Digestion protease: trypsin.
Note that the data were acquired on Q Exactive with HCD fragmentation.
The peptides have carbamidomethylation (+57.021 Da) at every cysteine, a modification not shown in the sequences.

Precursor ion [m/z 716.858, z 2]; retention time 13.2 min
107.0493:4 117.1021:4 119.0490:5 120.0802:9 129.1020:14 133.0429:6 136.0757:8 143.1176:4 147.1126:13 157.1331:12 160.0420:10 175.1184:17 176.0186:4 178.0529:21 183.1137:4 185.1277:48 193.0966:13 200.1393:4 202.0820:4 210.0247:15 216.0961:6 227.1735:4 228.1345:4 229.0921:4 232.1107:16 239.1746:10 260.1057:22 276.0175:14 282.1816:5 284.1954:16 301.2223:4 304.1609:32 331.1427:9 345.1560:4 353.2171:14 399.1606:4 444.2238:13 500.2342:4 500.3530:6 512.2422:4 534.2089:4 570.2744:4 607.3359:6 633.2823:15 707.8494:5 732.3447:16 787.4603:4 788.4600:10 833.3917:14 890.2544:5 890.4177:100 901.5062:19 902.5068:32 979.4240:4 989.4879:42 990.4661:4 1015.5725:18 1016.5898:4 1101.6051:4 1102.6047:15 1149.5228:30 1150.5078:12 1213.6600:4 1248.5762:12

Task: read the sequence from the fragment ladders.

The precursor m/z of 716.858 at charge 2+ translates to a neutral mass of 1431.701 Da.

Reading from the C-terminal end, the y series starts at water plus a proton (19.018):
y1 175.1184: +156.1006 = R
y2 304.1609: +129.0425 = E
y4 534.2089: +230.0480 = a gap consistent with D + D
y5 633.2823: +99.0734 = V
y6 732.3447: +99.0624 = V
y7 833.3917: +101.0470 = T
y8 890.4177: +57.0260 = G
y9 989.4879: +99.0702 = V
y10 1149.5228: +160.0349 = C(+57.02)
y11 1248.5762: +99.0534 = V
Remainder from the last y ion to MH+: 184.13 = a gap (could be A + L/I, in either order)

b series from the N-terminal end, starting value H+ (1.007):
b2 185.1277: +184.1204 = a gap (could be A + L/I, in either order)
b3 284.1954: +99.0677 = V
b4 444.2238: +160.0284 = C(+57.02)

That gives [184.1204 Da]VCVGTVV[230.0480 Da]ER; these steps do not settle the rest.

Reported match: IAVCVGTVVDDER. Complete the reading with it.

184.1204: IA, 184.121 by calculation
230.0480: DD, 230.054 by calculation
Peptide mass: 1431.703 Da (calculated).

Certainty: secure
Fragment assignments:
175.1184  y(1)
304.1609  y(2)
534.2089  y(4)
633.2823  y(5)
732.3447  y(6)
833.3917  y(7)
890.4177  y(8)
989.4879  y(9)
1149.5228  y(10)
1248.5762  y(11)
185.1277  b(2)
284.1954  b(3)
444.2238  b(4)
157.1331  a(2)
707.8494  parent-18^2+
232.1107  int(VC-28)
260.1057  int(VC)
331.1427  int(AVC)
133.0429  imm(C(cam))
Probable second peptide in the scan: GGNTSINATDIIVR (2+), giving b(3) 229.0921, y(4) 500.3530, y(7) 787.4603, y(8) 901.5062